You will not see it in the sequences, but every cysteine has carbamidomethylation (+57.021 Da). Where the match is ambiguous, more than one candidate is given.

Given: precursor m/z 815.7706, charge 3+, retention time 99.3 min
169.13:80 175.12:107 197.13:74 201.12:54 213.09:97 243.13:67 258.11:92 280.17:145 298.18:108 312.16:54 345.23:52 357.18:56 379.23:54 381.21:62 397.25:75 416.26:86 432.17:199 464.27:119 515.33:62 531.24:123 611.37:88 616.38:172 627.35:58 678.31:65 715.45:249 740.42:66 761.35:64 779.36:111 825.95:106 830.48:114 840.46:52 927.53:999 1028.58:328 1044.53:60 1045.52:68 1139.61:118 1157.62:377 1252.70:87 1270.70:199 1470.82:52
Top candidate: SSQEVFTPVTVLETPDVTVAGIR (near certain)
Modified residues: none; Calculated mass: 2444.2799 Da; Matched intensity: 88%; Bonds covered: 16 of 22; Measured neutral mass: 2444.290 Da; Cleavage: one end was not made by the enzyme
Annotated peaks:
169.13  internal PV-CO
175.12  y1
197.13  internal PV
201.12  internal VT
213.09  internal PD
243.13  internal LE
258.11  internal QE
280.17  internal TPV-H2O
298.18  internal TPV
312.16  internal PDV
345.23  y3
357.18  internal QEV
397.25  internal PVTV
416.26  y4
432.17  b4
464.27  y9++
515.33  y5
531.24  b5
616.38  y6
678.31  b6
715.45  y7
761.35  b7-H2O
779.36  b7
830.48  y8
927.53  y9
1028.58  y10
1139.61  y11-H2O
1157.62  y11
1252.70  y12-H2O
1270.70  y12
1470.82  y14

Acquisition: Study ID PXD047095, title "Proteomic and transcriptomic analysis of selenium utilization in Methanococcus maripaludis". The sample is from Methanococcus maripaludis. The study asks which genes and proteins of the methanogenic archaeon Methanococcus maripaludis respond to selenium supply. Five replicate cultures grown with selenite (culture 0) were serially passaged eight times in selenium-free medium (cultures 1 to 8), and the proteome and transcriptome of selenium-adequate and selenium-depleted cells were compared. Selenium sources and putative transporter mutants were further tested with a reporter strain. Proteins were proteolysed with trypsin. The measurements used Q Exactive as the mass spectrometer and HCD for fragmentation.